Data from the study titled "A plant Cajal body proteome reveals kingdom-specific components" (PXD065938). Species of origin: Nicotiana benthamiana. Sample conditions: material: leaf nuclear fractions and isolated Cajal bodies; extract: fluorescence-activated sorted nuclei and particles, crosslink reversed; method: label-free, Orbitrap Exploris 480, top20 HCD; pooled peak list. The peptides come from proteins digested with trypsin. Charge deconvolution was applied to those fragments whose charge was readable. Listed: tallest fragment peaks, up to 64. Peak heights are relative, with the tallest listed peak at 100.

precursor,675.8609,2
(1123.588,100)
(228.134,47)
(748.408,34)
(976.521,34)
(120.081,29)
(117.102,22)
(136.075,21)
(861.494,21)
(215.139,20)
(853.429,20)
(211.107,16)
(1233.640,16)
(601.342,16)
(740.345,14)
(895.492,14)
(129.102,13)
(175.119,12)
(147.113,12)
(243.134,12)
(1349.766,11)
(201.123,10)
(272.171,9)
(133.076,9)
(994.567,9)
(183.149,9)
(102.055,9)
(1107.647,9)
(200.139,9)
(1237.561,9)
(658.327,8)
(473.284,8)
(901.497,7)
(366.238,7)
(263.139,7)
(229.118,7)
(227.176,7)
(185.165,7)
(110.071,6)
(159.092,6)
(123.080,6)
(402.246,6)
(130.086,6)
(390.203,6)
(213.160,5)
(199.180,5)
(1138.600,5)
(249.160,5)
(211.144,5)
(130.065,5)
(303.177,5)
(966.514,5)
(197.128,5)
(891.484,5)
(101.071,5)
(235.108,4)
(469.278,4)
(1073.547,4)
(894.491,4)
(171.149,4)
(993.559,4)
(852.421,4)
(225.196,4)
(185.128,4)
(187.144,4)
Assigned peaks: 175.12 -> y1, 303.18 -> y2, 402.25 -> y3, 473.28 -> y4, 601.34 -> y5, 748.41 -> y6, 861.49 -> y7, 976.52 -> y8, 1123.59 -> y9, 228.13 -> b2, 1233.64 -> y10-H2O, 211.11 -> b2-NH3, 200.14 -> a2, 201.12 -> internal-DL-CO, 229.12 -> internal-DL, 101.07 -> immonium Q, 120.08 -> immonium F
Proposed sequence: VQFDLFQAVQR
Reliability: 99%
Mods: none; Calculated monoisotopic mass: 1349.7092 Da; Intensity explained: 49%; Backbone bonds with an ion: 9 of 10; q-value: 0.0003; Order taken from the database: V1-Q2